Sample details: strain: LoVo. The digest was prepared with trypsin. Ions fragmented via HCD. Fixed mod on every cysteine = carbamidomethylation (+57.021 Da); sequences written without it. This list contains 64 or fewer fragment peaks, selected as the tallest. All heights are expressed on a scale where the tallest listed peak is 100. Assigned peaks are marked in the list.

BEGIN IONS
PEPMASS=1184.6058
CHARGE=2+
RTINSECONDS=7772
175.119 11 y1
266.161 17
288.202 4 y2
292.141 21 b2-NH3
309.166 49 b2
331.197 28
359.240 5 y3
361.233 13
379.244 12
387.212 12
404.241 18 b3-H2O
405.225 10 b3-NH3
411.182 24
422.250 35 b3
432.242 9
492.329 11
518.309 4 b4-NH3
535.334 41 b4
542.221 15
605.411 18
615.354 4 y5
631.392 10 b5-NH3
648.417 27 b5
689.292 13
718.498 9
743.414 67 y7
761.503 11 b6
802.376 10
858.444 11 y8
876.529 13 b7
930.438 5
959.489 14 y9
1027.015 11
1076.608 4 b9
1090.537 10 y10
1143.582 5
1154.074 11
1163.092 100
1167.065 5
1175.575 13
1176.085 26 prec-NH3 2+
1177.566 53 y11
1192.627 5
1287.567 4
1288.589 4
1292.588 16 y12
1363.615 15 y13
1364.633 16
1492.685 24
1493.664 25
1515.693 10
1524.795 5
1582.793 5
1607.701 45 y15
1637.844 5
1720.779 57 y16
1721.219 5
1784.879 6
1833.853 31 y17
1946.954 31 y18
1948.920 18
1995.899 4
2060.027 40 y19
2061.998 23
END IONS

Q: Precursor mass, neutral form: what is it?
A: The neutral mass is 2367.197 Da, from (m/z − 1.00728) × 2.

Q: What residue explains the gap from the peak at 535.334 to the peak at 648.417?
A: The match is leucine or isoleucine (L/I): gap 113.083, residue mass 113.084.

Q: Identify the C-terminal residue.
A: Arginine, symbol R.

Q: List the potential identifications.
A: [Carbamyl]-HKIIILDEADSMTDGAQQALR
ID confidence: 99%
Other contenders: nothing close

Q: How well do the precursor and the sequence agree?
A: Error +5.0 ppm vs. calculated m/z 1184.5999.